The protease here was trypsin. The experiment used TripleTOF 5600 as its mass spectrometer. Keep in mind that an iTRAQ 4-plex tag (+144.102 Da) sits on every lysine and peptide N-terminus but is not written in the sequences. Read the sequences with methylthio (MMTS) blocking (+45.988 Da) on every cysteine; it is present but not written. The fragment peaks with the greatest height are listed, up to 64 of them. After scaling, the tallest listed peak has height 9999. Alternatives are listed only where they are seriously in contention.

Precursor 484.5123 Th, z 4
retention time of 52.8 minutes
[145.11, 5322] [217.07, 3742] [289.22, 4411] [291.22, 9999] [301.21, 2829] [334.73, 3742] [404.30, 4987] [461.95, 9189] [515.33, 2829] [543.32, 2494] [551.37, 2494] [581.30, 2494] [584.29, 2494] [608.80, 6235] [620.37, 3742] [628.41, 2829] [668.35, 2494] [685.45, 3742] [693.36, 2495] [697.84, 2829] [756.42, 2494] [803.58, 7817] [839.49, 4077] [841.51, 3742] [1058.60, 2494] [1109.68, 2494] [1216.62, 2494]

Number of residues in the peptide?
14 residues.

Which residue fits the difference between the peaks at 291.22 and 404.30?
The step is 113.08; leucine or isoleucine (L/I) has residue mass 113.08 and matches it.

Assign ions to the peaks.
y1 +K	291.22
y2 +L	404.30
y4 +SE	620.37
y10++	668.35
b1 +R	301.21
b6	841.51
b9 +PCE	1216.62
b9++	608.80
a3	515.33

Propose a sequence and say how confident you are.
RLEGLQPCEVSELK (secure, 99%)

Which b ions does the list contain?
b1, b6 and b9.

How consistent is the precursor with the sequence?
m/z (calc) = 484.5125; error = -0.4 ppm.

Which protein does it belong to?
Chaperone protein dnaJ 15 (ATJ15, Q9ZSY2), residues 245 to 258 (other genes whose proteins hold it: 3).